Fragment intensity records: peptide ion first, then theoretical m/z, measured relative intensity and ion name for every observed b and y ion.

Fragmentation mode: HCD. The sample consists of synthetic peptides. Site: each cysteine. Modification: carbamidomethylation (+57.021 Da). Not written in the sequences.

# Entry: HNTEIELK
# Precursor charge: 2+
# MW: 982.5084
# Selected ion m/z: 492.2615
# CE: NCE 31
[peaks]
147.113 : 0.913 "y1" / 252.109 : 0.870 "b2" / 260.197 : 0.960 "y2" / 353.157 : 0.122 "b3" / 389.239 : 0.149 "y3"
482.199 : 0.453 "b4" / 502.324 : 0.179 "y4" / 595.283 : 0.552 "b5" / 631.366 : 0.073 "y5" / 724.326 : 1.000 "b6"
732.414 : 0.394 "y6" / 837.410 : 0.154 "b7" / 846.457 : 0.645 "y7"
END

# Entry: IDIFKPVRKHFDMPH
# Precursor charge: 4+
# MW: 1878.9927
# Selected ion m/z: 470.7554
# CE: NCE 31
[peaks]
156.077 : 0.638 "y1" / 229.118 : 0.302 "b2" / 253.130 : 0.301 "y2" / 323.636 : 0.011 "y5^2+" / 342.202 : 0.010 "b3"
384.170 : 0.094 "y3" / 392.166 : 0.043 "y6^2+" / 421.885 : 0.057 "y10^3+" / 464.584 : 0.116 "y11^3+" / 489.271 : 0.010 "b4"
499.197 : 0.035 "y4" / 513.607 : 0.189 "y12^3+" / 534.264 : 0.016 "y8^2+" / 551.301 : 0.235 "y13^3+" / 583.798 : 0.025 "y9^2+"
589.643 : 0.916 "y14^3+" / 632.324 : 1.000 "y10^2+" / 646.265 : 0.054 "y5" / 696.372 : 0.239 "y11^2+" / 748.922 : 0.022 "b12^2+"
769.906 : 0.267 "y12^2+" / 783.324 : 0.015 "y6" / 1263.641 : 0.016 "y10"
END

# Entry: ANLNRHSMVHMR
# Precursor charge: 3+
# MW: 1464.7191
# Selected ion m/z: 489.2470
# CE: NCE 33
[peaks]
175.119 : 0.310 "y1" / 186.087 : 0.377 "b2" / 222.113 : 0.117 "y3^2+" / 271.647 : 0.047 "y4^2+" / 299.171 : 0.018 "b3"
306.159 : 0.125 "y2" / 337.167 : 0.028 "y5^2+" / 353.691 : 0.169 "b6^2+" / 380.683 : 0.116 "y6^2+" / 397.207 : 0.306 "b7^2+"
443.218 : 0.473 "y3" / 449.213 : 0.078 "y7^2+" / 462.727 : 0.104 "b8^2+" / 512.261 : 0.039 "b9^2+" / 527.263 : 0.098 "y8^2+"
542.287 : 0.425 "y4" / 569.315 : 0.122 "b5" / 580.791 : 0.055 "b10^2+" / 584.285 : 0.583 "y9^2+" / 640.827 : 1.000 "y10^2+"
646.311 : 0.104 "b11^2+" / 673.327 : 0.292 "y5" / 697.848 : 0.620 "y11^2+" / 706.374 : 0.080 "b6" / 760.359 : 0.320 "y6"
793.406 : 0.032 "b7" / 897.418 : 0.083 "y7" / 924.447 : 0.041 "b8" / 1023.515 : 0.074 "b9"
END

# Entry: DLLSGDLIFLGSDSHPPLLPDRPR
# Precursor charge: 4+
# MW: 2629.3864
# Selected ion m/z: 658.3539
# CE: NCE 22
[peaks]
214.640 : 0.022 "y3^2+" / 229.118 : 0.612 "b2" / 320.680 : 0.014 "y5^2+" / 342.202 : 0.265 "b3" / 428.911 : 0.009 "y11^3+"
429.234 : 0.099 "b4" / 467.253 : 0.006 "y12^3+" / 486.256 : 0.069 "b5" / 496.264 : 0.012 "y13^3+" / 515.271 : 0.041 "y14^3+"
530.817 : 0.046 "y9^2+" / 552.965 : 0.031 "y15^3+" / 599.346 : 0.027 "y10^2+" / 601.988 : 0.113 "y16^3+" / 639.683 : 0.135 "y17^3+"
640.353 : 0.098 "y5" / 642.862 : 0.029 "y11^2+" / 677.378 : 0.064 "y18^3+" / 700.376 : 0.013 "y12^2+" / 714.367 : 0.019 "b7"
715.720 : 0.058 "y19^3+" / 734.727 : 0.408 "y20^3+" / 743.892 : 0.033 "y13^2+" / 763.738 : 1.000 "y21^3+" / 772.402 : 0.167 "y14^2+"
801.432 : 0.611 "y22^3+" / 827.451 : 0.011 "b8" / 828.944 : 0.075 "y15^2+" / 902.479 : 0.167 "y16^2+" / 959.021 : 0.045 "y17^2+"
1101.587 : 0.010 "y20^2+" / 1102.068 : 0.011 "b21^2+"
END

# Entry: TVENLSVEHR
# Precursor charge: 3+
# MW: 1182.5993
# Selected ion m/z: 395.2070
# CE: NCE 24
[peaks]
156.593 : 0.023 "y2^2+" / 175.119 : 0.165 "y1" / 201.123 : 0.567 "b2" / 221.114 : 0.017 "y3^2+" / 270.648 : 0.071 "y4^2+"
312.178 : 0.428 "y2" / 314.164 : 0.154 "y5^2+" / 330.166 : 0.032 "b3" / 370.706 : 0.193 "y6^2+" / 427.728 : 0.248 "y7^2+"
441.220 : 0.622 "y3" / 444.209 : 0.109 "b4" / 492.249 : 0.997 "y8^2+" / 505.251 : 0.002 "b9^2+" / 540.289 : 0.536 "y4"
541.783 : 0.251 "y9^2+" / 557.293 : 0.049 "b5" / 627.321 : 1.000 "y5" / 644.325 : 0.013 "b6" / 740.405 : 0.278 "y6"
854.448 : 0.085 "y7" / 983.490 : 0.011 "y8"
END

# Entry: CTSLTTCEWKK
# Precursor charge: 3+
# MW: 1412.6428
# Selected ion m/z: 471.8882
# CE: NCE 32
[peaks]
147.113 : 0.659 "y1" / 231.147 : 0.076 "y3^2+" / 262.086 : 0.661 "b2" / 275.208 : 0.510 "y2" / 295.668 : 0.023 "y4^2+"
349.118 : 0.277 "b3" / 375.684 : 0.310 "y5^2+" / 426.208 : 0.478 "y6^2+" / 461.287 : 0.634 "y3" / 462.202 : 0.090 "b4"
476.731 : 0.943 "y7^2+" / 533.273 : 0.420 "y8^2+" / 563.249 : 0.073 "b5" / 576.790 : 0.583 "y9^2+" / 590.330 : 0.492 "y4"
627.313 : 0.151 "y10^2+" / 634.276 : 0.017 "b10^2+" / 664.297 : 0.019 "b6" / 750.360 : 0.964 "y5" / 851.408 : 0.751 "y6"
952.456 : 1.000 "y7" / 1065.540 : 0.103 "y8" / 1152.572 : 0.030 "y9"
END

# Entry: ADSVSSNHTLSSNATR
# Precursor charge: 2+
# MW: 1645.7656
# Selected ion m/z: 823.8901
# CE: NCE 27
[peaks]
274.103 : 0.207 "b3" / 461.247 : 0.112 "y4" / 548.279 : 0.123 "y5" / 635.311 : 0.429 "y6" / 637.808 : 0.599 "y12^2+"
687.342 : 0.206 "y13^2+" / 730.858 : 1.000 "y14^2+" / 748.395 : 0.333 "y7" / 798.338 : 0.180 "b8" / 849.442 : 0.533 "y8"
899.385 : 0.191 "b9" / 986.501 : 0.378 "y9" / 1012.469 : 0.135 "b10" / 1100.544 : 0.220 "y10" / 1187.576 : 0.225 "y11"
1274.608 : 0.439 "y12"
END

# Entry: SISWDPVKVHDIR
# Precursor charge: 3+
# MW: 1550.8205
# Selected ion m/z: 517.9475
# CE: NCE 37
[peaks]
175.119 : 0.134 "y1" / 201.123 : 0.193 "b2" / 270.648 : 0.026 "y4^2+" / 288.203 : 1.000 "y2" / 320.182 : 0.010 "y5^2+"
384.230 : 0.097 "y6^2+" / 403.230 : 0.056 "y3" / 433.764 : 0.039 "y7^2+" / 482.290 : 0.331 "y8^2+" / 539.804 : 0.066 "y9^2+"
540.289 : 0.212 "y4" / 632.844 : 0.014 "y10^2+" / 639.357 : 0.261 "y5" / 676.359 : 0.221 "y11^2+" / 767.452 : 0.288 "y6"
866.521 : 0.084 "y7" / 963.573 : 0.287 "y8" / 1078.600 : 0.083 "y9"
END

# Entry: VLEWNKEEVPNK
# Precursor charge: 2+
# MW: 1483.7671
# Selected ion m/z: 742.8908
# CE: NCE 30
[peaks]
147.113 : 0.186 "y1" / 213.160 : 0.310 "b2" / 261.156 : 0.105 "y2" / 342.202 : 0.160 "b3" / 358.208 : 1.000 "y3"
457.277 : 0.160 "y4" / 479.254 : 0.015 "y8^2+" / 528.282 : 0.030 "b4" / 564.290 : 0.014 "b9^2+" / 572.293 : 0.164 "y9^2+"
586.320 : 0.048 "y5" / 636.815 : 0.270 "y10^2+" / 642.325 : 0.036 "b5" / 693.357 : 0.232 "y11^2+" / 715.362 : 0.129 "y6"
770.420 : 0.015 "b6" / 843.457 : 0.114 "y7" / 899.462 : 0.056 "b7" / 957.500 : 0.172 "y8" / 1028.505 : 0.244 "b8"
1127.573 : 0.402 "b9" / 1143.579 : 0.182 "y9" / 1224.626 : 0.017 "b10" / 1272.622 : 0.178 "y10" / 1338.669 : 0.047 "b11"
END

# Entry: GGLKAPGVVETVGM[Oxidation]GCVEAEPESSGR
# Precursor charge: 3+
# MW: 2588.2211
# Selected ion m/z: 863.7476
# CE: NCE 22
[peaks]
232.140 : 0.051 "y2" / 316.654 : 0.088 "y6^2+" / 319.172 : 0.045 "y3" / 356.229 : 0.025 "b4" / 406.204 : 0.089 "y4"
427.266 : 0.108 "b5" / 454.764 : 0.072 "b10^2+" / 505.287 : 0.141 "b11^2+" / 535.247 : 0.034 "y5" / 554.822 : 0.022 "b12^2+"
583.332 : 0.076 "b13^2+" / 632.300 : 1.000 "y6" / 656.850 : 0.088 "b14^2+" / 680.409 : 0.146 "b8" / 685.361 : 0.074 "b15^2+"
712.793 : 0.105 "y13^2+" / 741.303 : 0.225 "y14^2+" / 761.342 : 0.240 "y7" / 765.376 : 0.195 "b16^2+" / 779.477 : 0.158 "b9"
790.838 : 0.094 "y15^2+" / 814.910 : 0.228 "b17^2+" / 832.380 : 0.328 "y8" / 841.361 : 0.145 "y16^2+" / 879.432 : 0.229 "b18^2+"
905.883 : 0.058 "y17^2+" / 908.520 : 0.116 "b10" / 914.950 : 0.155 "b19^2+" / 955.417 : 0.056 "y18^2+" / 961.422 : 0.483 "y9"
979.471 : 0.471 "b20^2+" / 1009.568 : 0.098 "b11" / 1060.491 : 0.197 "y10" / 1081.988 : 0.079 "y21^2+" / 1092.519 : 0.035 "b22^2+"
1108.636 : 0.152 "b12" / 1220.521 : 0.079 "y11" / 1277.543 : 0.172 "y12" / 1312.693 : 0.041 "b14" / 1424.578 : 0.041 "y13"
1481.599 : 0.234 "y14"
END